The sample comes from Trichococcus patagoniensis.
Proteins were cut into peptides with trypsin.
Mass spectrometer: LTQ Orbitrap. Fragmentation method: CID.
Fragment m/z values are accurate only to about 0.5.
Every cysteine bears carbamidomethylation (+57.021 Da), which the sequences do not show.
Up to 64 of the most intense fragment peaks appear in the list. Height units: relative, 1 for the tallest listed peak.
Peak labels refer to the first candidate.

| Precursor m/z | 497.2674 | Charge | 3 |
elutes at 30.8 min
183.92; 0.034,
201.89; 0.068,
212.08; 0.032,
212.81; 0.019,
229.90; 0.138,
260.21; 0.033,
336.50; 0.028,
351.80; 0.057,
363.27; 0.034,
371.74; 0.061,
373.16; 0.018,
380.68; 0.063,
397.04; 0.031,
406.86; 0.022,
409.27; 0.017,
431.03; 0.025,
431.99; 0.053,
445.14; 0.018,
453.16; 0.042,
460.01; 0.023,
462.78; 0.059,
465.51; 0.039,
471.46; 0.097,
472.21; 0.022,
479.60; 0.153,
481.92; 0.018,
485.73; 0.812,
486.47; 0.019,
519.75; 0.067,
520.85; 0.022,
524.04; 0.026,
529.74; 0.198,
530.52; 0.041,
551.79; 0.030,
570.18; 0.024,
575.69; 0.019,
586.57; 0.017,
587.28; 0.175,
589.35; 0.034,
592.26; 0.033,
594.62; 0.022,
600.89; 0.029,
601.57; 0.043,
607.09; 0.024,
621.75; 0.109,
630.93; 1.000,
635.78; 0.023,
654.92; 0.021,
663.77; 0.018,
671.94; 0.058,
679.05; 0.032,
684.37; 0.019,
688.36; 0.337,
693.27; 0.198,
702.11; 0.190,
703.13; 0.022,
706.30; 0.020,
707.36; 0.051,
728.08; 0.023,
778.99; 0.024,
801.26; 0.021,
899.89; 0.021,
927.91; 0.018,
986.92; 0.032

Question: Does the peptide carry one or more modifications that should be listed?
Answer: No modification to report.

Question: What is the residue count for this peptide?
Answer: It contains 13 residues.

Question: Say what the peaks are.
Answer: 630.93 is y11++; 688.36 is y12++; 529.74 is y9++; 702.11 is y6; 587.28 is y10++; 229.90 is b2; 621.75 is y11-H2O++; 201.89 is a2; 351.80 is y6++; 431.99 is b4; 260.21 is y2; 703.13 is y6 M+1; 801.26 is y7

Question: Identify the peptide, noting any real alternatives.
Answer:
1. NDSDEKVTDLLIK - 0.99

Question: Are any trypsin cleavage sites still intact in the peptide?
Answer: 1, C-terminal to K6.

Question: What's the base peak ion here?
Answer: The peak at m/z 630.93 is y11++: the last 11 residues (SDEKVTDLLIK), charge 2+.